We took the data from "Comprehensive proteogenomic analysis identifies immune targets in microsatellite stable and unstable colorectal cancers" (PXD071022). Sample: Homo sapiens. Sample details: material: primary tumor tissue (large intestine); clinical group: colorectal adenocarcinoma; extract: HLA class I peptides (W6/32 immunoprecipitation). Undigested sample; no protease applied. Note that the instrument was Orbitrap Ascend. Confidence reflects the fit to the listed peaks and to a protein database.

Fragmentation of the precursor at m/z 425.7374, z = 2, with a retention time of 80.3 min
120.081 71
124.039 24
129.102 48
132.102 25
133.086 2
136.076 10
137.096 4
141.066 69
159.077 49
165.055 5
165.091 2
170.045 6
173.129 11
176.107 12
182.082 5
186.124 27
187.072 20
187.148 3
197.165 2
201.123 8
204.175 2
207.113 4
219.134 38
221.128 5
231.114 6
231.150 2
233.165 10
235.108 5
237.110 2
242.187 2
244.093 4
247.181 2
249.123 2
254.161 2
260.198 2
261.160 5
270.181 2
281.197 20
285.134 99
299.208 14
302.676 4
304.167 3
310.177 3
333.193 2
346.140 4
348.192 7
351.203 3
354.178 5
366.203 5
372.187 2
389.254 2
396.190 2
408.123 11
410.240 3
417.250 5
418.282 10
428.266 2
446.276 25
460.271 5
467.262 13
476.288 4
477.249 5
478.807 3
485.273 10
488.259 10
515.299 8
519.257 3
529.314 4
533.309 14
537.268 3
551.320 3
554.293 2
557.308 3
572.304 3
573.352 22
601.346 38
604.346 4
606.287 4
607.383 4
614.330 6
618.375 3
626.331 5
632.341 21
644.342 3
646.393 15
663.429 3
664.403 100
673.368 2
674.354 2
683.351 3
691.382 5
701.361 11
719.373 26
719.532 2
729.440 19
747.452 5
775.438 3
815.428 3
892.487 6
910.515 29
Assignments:
| m/z | ion |
|---|---|
| 132.102 | y1 +L |
| 219.134 | y2 +S |
| 366.203 | y3 +F |
| 607.383 | y5 +KL |
| 664.403 | y6 +G |
| 187.072 | b2 +GE |
| 244.093 | b3 +G |
| 372.187 | b4 +K |
| 485.273 | b5 +L |
| 632.341 | b6 +F |
| 719.373 | b7 +S |
| 201.123 | y2-H2O |
| 348.192 | y3-H2O |
| 646.393 | y6-H2O |
| 775.438 | y7-H2O |
| 354.178 | b4-H2O |
| 467.262 | b5-H2O |
| 614.330 | b6-H2O |
| 701.361 | b7-H2O |
| 159.077 | a2 |
| 604.346 | a6 |
| 691.382 | a7 |
| 299.208 | internal-GKL |
| 389.254 | internal-KLF |
| 446.276 | internal-GKLF |
| 476.288 | internal-KLFS |
| 120.081 | F immonium |
Suggested sequence: GEGKLFSL (confidence 99%)
Mods: none
Elemental formula: C39H63N9O12
Theoretical neutral mass: 849.4596 Da
Precursor error: +0.7 ppm
Explained intensity: 42%
Bond coverage: 6 of 7
From protein: Replication protein A 70 kDa DNA-binding subunit (RPA1, P27694)
Residues: 217-224
Taxon: Homo sapiens
Neutral mass: 849.460 Da